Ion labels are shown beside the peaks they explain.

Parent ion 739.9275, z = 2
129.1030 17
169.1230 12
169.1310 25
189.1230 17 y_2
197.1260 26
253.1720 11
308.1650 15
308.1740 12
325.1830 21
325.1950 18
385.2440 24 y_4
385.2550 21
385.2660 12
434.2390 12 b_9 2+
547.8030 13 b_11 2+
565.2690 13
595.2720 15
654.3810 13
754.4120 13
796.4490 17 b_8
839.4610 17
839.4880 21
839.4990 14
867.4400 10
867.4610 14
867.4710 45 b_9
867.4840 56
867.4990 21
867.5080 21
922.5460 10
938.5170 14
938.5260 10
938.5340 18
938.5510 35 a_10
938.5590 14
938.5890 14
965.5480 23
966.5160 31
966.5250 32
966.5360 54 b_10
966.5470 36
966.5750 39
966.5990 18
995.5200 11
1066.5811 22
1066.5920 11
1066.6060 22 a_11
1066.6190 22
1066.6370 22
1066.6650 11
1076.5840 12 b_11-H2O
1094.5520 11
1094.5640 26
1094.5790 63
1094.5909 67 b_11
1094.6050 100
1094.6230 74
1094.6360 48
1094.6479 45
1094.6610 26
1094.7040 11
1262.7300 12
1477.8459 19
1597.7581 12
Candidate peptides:
1) LPARSEAAAVQPVIG - 90%
Elemental formula: C65H111N19O20
Monoisotopic mass: 1477.8253 Da
Precursor mass error: +10.3 ppm
Species: Homo sapiens
Observed mass: 1477.840 Da

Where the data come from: The sample material stems from Homo sapiens. Prep note: protease digestion skipped. Spectra from TripleTOF 5600.